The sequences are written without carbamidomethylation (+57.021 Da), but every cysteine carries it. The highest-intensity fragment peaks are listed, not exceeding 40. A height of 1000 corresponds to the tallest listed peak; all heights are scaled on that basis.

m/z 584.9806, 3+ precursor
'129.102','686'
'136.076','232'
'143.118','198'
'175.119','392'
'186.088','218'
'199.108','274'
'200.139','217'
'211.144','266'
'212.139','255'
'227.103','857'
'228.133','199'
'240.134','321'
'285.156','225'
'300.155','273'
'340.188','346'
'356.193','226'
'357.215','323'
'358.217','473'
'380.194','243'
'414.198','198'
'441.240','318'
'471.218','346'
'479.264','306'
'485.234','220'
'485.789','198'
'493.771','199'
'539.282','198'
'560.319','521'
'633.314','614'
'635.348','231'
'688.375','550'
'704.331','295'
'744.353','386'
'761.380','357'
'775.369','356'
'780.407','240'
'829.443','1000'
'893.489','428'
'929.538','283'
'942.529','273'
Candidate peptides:
1) LEHVPFGLVQGEDGKK 90%
Theoretical neutral mass: 1751.9206 Da | Explained intensity: 25% | Bond coverage: 5 of 15 | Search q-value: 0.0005 | Neutral mass: 1751.920 Da
Peaks accounted for: y1-H2O = 129.102, b8 = 893.489, y7-NH3 = 744.353, y7 = 761.380, b4++ = 240.134, b4 = 479.264, b3 = 380.194, b7 = 780.407, internal VQG = 285.156, internal VQGE = 414.198

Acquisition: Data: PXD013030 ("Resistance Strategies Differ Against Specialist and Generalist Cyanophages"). Conditions of this sample: organism: Synechococcus; treatment: cyanophage infection. The proteins underwent trypsin digestion. Setup: Q Exactive, HCD.